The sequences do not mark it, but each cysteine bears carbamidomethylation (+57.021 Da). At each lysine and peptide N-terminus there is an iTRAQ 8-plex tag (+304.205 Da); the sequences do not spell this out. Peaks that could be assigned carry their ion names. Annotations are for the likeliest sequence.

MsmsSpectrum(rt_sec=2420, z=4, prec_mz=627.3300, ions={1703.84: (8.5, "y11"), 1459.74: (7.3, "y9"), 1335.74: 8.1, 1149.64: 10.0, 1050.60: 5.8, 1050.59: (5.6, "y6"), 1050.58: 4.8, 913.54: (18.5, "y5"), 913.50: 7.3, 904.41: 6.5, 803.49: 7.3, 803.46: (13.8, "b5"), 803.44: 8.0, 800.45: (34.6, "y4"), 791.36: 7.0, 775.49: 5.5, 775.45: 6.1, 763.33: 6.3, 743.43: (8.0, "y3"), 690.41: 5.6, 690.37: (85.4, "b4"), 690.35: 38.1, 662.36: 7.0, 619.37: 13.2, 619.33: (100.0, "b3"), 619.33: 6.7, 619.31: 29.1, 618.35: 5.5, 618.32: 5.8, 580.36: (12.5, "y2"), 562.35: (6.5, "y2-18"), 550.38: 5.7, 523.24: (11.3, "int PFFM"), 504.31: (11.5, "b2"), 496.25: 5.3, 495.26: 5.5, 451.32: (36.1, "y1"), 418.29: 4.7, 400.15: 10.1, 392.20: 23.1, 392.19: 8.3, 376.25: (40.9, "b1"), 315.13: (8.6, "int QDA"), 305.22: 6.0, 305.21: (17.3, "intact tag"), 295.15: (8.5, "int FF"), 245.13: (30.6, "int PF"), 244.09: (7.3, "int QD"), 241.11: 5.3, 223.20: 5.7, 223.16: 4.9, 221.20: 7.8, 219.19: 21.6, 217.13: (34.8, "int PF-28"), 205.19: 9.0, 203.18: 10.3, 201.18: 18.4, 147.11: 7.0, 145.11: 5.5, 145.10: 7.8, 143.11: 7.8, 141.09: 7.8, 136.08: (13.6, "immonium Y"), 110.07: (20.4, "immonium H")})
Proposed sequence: AQDALPFFMMHLGYEK - near certain, 99%
Elemental formula: C102[13C]14H176N26[15N]2O29S2
Explained intensity: 59%
Backbone bonds with an ion: 12 of 15
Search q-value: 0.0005
Protein match: TOG domain-containing protein (CKAP5, A0ABI7XVF3)
Protein's organism: Felis catus
Observed mass: 2505.291 Da

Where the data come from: Sample from Felis catus. Sample conditions: time: 7 days post-infection. The digesting enzyme was trypsin. Instrument used: TripleTOF 5600.